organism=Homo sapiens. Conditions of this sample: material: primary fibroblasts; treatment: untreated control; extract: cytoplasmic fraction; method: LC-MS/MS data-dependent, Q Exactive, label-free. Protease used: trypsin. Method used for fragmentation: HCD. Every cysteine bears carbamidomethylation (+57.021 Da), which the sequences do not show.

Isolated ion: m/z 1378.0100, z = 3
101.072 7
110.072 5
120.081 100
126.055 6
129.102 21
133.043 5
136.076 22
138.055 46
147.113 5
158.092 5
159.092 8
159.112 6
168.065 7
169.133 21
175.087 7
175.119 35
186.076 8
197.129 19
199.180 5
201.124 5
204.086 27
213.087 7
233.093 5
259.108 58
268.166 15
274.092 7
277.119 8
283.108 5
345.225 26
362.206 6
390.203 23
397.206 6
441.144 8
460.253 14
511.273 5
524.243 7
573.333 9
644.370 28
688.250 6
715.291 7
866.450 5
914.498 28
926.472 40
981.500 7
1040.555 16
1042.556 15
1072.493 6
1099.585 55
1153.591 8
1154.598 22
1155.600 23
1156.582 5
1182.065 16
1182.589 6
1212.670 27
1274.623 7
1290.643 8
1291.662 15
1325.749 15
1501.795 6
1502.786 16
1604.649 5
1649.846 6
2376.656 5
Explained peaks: [(175.12, "y1 +R"), (345.23, "y3 +VA"), (460.25, "y4 +D"), (573.33, "y5 +L"), (644.37, "y6 +A"), (914.50, "y9 +GNV"), (1042.56, "y10 +Q"), (1099.59, "y11 +G"), (1212.67, "y12 +L"), (1325.75, "y13 +I"), (158.09, "y1-NH3"), (268.17, "internal GLP"), (397.21, "internal GLPE"), (101.07, "Imm-Q"), (120.08, "Imm-F"), (133.04, "Imm-C(cam)"), (136.08, "Imm-Y"), (159.09, "Imm-W")]
What it could be:
1. AFVGWYNGLPENQELEPDLSCDTAVILGQGNVALDVAR with an M+1 precursor	55%
2. AFVGWYN(deam)GLPENQELEPDLSCDTAVILGQGNVALDVAR	30%
Species: Homo sapiens